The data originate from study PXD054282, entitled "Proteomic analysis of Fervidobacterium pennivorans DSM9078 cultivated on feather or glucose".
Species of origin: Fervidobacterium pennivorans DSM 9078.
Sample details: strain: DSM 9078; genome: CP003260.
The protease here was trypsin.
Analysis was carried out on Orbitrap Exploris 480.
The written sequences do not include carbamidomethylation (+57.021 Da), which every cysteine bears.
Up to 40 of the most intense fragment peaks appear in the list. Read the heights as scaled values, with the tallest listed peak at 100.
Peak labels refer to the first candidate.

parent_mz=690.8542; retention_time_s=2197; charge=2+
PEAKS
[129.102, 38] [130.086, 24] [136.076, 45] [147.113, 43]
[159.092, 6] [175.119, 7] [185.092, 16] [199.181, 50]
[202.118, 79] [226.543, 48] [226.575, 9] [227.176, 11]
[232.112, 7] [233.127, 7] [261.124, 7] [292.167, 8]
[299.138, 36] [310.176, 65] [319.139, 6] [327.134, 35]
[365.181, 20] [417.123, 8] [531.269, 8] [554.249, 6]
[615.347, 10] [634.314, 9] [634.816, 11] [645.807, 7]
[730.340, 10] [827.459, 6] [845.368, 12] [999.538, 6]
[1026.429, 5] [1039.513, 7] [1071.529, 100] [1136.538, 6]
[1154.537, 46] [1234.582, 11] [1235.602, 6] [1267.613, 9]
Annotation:
1071.529: b9
310.176: y2
199.181: a2
1154.537: y9
136.076: Imm-Y
147.113: y1
129.102: y1-H2O
130.086: y1-NH3
634.816: y10++ 13C
1234.582: b10
227.176: b2
1267.613: y10
634.314: y10++
292.167: y2-H2O
1039.513: y8
827.459: b7
554.249: y4
1136.538: y9-H2O
Peptide call: LIDTIRDEDYK - 0.99
Mods: none
Chemical formula: C60H97N15O22
Intensity explained: 58%
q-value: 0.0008
Source protein: Domain HDIG-containing protein (Ferpe_1269, H9UCV6)
Location: 134-144
Precursor neutral mass: 1379.694 Da